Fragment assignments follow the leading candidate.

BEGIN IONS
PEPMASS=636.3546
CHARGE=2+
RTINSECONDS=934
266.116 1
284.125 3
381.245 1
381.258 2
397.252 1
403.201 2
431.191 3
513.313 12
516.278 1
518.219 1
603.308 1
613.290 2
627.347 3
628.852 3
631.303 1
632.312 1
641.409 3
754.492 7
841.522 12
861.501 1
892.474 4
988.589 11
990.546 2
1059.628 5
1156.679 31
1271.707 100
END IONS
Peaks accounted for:
| m/z | ion |
|---|---|
| 266.116 | b3-H2O+ |
| 284.125 | b3+ |
| 431.191 | b4+ |
| 513.313 | y5+ |
| 516.278 | int PAFSL |
| 518.219 | b5+ |
| 603.308 | a6+ |
| 613.290 | b6-H2O+ |
| 627.347 | p-H2O++ |
| 631.303 | b6+ |
| 641.409 | y6+ |
| 754.492 | y7+ |
| 841.522 | y8+ |
| 988.589 | y9+ |
| 1059.628 | y10+ |
| 1156.679 | y11+ |
| 1271.707 | p+ |
Peptide candidates:
- DPAFSLKPVAAR: firm
Formula: C58H94N16O16
Monoisotopic mass: 1270.7034 Da
Intensity explained: 92%
Bond coverage: 7 of 11
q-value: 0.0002
Organism: Akkermansia muciniphila
Specificity: one end was not made by the enzyme
Residues whose order the peaks leave open: P8-R12

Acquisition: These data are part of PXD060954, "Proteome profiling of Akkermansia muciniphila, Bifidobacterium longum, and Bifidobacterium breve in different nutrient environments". The analysed material came from Akkermansia muciniphila ATCC BAA-835. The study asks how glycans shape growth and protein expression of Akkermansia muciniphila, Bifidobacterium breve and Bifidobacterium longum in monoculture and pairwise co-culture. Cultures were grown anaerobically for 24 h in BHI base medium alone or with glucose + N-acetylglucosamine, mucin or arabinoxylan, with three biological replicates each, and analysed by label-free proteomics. Experimental condition: strain: ATCC BAA-835; treatment: monoculture; medium: BHI base medium; material: cell pellet; time: 24 h. Enzymatic digestion was performed using trypsin. The instrument in this experiment was timsTOF Pro.